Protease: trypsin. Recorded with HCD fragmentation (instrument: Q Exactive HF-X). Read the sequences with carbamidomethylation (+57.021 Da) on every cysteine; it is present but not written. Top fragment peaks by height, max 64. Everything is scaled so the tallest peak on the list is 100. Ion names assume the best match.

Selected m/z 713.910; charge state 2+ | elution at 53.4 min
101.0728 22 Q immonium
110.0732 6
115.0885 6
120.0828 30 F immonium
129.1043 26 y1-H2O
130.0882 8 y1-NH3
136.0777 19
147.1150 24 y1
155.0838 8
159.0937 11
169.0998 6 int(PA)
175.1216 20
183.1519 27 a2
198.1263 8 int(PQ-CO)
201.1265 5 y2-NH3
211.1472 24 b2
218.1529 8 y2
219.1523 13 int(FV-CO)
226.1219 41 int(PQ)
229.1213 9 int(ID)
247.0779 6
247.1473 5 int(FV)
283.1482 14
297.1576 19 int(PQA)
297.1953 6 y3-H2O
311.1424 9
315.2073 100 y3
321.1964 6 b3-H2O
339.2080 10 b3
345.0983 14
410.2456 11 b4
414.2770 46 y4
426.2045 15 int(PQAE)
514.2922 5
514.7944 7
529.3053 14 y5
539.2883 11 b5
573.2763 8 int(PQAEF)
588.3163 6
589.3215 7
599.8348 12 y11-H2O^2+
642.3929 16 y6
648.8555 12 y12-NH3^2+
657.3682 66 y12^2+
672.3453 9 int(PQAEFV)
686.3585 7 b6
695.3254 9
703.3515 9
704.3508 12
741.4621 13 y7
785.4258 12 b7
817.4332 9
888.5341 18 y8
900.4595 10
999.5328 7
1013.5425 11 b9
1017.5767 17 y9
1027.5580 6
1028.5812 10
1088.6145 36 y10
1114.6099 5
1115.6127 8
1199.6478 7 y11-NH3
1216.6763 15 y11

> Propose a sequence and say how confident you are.
* LPQAEFVIDVPAK, 0.99